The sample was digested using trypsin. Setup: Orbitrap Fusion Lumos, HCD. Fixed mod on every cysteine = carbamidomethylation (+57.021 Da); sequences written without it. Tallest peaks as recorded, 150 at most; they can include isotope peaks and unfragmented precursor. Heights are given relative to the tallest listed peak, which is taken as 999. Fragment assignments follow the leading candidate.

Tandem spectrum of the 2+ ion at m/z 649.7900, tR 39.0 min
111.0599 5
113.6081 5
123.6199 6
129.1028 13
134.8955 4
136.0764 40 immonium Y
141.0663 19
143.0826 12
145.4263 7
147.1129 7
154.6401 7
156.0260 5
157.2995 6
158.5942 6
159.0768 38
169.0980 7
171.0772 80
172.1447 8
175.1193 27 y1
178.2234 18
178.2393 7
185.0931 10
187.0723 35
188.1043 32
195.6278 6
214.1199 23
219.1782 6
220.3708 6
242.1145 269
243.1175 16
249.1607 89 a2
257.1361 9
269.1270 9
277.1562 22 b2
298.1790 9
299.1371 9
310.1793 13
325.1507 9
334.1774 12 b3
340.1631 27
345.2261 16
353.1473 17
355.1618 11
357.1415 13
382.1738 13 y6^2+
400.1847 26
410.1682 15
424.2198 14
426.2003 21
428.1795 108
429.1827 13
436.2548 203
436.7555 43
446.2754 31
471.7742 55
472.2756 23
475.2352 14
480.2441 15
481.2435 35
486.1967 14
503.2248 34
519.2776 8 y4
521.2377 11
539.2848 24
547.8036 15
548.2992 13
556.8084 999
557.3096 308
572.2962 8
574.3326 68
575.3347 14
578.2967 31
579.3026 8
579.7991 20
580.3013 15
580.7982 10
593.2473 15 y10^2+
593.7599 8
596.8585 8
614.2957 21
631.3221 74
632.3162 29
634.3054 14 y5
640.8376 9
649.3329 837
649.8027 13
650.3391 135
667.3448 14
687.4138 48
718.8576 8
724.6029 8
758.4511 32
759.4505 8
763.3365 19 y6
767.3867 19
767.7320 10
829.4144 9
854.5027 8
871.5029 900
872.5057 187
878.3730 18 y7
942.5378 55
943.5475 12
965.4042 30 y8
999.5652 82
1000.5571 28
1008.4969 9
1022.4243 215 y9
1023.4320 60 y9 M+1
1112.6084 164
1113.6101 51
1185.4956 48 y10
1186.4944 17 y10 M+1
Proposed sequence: IYGSDEDLCAR
Probability: 0.90
PTMs: only the fixed ones; Chemical formula: C53H83N15O21S; Monoisotopic mass: 1297.5609 Da; Error: +3.5 ppm; Explained intensity: 10%; Bond coverage: 8 of 10; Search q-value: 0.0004